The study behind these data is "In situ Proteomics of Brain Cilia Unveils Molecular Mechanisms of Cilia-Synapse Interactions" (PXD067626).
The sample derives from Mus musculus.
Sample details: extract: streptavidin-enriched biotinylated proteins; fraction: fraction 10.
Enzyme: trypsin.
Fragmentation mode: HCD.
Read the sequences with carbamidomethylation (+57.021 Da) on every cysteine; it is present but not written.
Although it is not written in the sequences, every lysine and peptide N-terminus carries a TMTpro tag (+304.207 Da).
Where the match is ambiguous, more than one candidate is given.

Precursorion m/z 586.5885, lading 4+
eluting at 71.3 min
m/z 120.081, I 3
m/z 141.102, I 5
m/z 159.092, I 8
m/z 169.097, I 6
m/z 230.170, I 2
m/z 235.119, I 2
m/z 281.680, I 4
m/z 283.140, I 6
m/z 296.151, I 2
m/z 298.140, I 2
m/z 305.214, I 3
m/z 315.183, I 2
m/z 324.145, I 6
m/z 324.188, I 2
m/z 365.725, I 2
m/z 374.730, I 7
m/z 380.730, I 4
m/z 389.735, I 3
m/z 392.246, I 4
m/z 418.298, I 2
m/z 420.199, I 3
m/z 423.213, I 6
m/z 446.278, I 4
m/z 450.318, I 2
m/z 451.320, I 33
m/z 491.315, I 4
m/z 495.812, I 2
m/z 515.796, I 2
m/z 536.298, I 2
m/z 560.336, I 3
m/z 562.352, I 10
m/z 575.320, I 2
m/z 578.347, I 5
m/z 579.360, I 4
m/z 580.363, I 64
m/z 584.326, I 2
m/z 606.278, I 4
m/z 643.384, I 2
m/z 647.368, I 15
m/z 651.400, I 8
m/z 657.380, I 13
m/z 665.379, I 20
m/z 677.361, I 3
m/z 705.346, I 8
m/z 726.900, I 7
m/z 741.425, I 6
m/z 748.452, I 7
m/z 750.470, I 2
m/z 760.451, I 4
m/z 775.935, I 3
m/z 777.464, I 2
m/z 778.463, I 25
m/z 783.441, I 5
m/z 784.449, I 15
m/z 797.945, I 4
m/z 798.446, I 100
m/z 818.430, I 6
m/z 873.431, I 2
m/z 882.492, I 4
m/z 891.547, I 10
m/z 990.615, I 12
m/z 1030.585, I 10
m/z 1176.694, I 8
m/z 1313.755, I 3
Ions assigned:
y1 +K	451.320
y2 +E	580.363
y3 +A	651.400
y4 +P	748.452
y4++	374.730
y7 +PAN	1030.585
y7++	515.796
y8++ +H	584.326
y9++ +W	677.361
y10++ +V	726.900
y11++ +I	783.441
b1 +S	392.246
b2 +V	491.315
b3 +S	578.347
b4 +S	665.379
b5 +L	778.463
b6 +I	891.547
b7 +V	990.615
b8 +W	1176.694
b9 +H	1313.755
b9++	657.380
b11++ +PA	741.425
b12++ +N	798.446
b14++ +PA	882.492
y2-H2O	562.352
y2-H2O++	281.680
y4-H2O++	365.725
y8-H2O++	575.320
b4-H2O	647.368
b5-H2O	760.451
a5	750.470
PA-CO internal	141.102
PA internal	169.097
HP internal	235.119
PAN internal	283.140
WH-CO internal	296.151
PAE internal	298.140
WH internal	324.145
HPAN internal	420.199
VWH internal	423.213
IVWH internal	536.298
Imm-W	159.092
whole tag	305.214
Putative IDs:
  SVSSLIVWHPANPAEK (confidence 0.99)
Modified residues: only the fixed ones
Formula: C95[13C]14H173N23[15N]4O29
Precursor error: +0.2 ppm
Matched intensity: 85%
Bonds covered: 14 of 15
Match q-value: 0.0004
From protein: Microtubule-associated protein 1B (Map1b, P14873)
Protein's organism: Mus musculus
Precursor neutral mass: 2342.325 Da
Specificity: one end was not made by the enzyme
Stretches of unproven order: P10-A11